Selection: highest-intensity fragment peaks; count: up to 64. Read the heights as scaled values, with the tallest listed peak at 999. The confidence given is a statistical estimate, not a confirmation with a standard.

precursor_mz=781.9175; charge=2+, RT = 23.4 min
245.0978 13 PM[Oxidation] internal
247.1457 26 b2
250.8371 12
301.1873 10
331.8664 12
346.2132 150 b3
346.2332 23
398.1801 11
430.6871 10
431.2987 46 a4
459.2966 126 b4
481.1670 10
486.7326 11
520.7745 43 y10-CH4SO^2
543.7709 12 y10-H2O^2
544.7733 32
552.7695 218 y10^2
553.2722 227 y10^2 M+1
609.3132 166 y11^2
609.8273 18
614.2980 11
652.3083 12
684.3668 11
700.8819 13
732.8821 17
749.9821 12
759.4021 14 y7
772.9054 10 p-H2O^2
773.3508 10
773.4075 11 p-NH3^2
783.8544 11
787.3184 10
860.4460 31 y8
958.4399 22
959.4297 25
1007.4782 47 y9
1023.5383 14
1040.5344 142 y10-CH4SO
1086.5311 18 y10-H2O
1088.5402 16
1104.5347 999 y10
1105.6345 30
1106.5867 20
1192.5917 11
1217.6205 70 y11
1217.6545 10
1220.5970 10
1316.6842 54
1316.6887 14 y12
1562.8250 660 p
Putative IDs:
1. VFVIPM[Oxidation]TTSTSHVK	0.90
PTMs: oxidation on M6 | Formula: C70H115N17O21S | Backbone bonds with an ion: 6 of 13 | Observed mass: 1561.820 Da | Order taken from the database: V1-F2, T8-K14

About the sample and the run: Cleavage enzyme: trypsin. MS instrument: timsTOF Pro.